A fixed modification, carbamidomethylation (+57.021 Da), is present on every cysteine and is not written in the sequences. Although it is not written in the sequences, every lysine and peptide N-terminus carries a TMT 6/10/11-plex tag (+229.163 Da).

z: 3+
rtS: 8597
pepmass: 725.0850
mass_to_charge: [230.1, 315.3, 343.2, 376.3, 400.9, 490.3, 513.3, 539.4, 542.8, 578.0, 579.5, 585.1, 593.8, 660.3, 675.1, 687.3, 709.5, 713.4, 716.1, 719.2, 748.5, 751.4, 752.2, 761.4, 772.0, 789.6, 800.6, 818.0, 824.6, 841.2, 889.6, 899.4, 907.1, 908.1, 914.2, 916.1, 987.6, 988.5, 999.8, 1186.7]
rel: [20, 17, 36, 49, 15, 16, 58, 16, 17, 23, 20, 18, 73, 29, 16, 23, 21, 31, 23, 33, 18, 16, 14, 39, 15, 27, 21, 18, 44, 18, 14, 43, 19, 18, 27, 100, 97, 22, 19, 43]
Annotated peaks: y1 +K (376.3); y2 +H (513.3); y3 +F (660.3); y4 +T (761.4); y5 +Q (889.6); y8 +PLS (1186.7); y8^2 (593.8); y12^2 (818.0); y14^2 +PV (916.1); b1 +L (343.2); b3 +PV (539.4); b6 +ADV (824.6); b7 +Y (987.6); b8^2 +P (542.8); b14^2 (899.4); y10-18^2 (716.1); y14-18^2 (907.1); b12-18^2 (748.5); a1 (315.3); prec-18^3 (719.2); b7+i (988.5)
Putative peptide: LPVADVYPLSQTFHK [0.99]
Modifications: only the fixed ones; Molecular formula: C97[13C]8H163N21[15N]2O26; Calculated mass: 2172.2349 Da; Precursor error: -0.8 ppm; Intensity explained: 68%; Cleavages seen: 10 of 14

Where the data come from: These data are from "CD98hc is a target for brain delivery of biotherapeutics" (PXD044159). The sample is from Homo sapiens. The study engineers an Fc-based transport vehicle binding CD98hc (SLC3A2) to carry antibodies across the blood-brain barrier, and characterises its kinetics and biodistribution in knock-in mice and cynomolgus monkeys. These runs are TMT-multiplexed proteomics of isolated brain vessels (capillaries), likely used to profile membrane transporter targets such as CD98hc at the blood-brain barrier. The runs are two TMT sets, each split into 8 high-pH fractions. Protease for the digest: trypsin. Fragmentation by CID; spectra measured on Orbitrap Fusion. Fragments were measured at unit resolution, so match them within 0.5 m/z.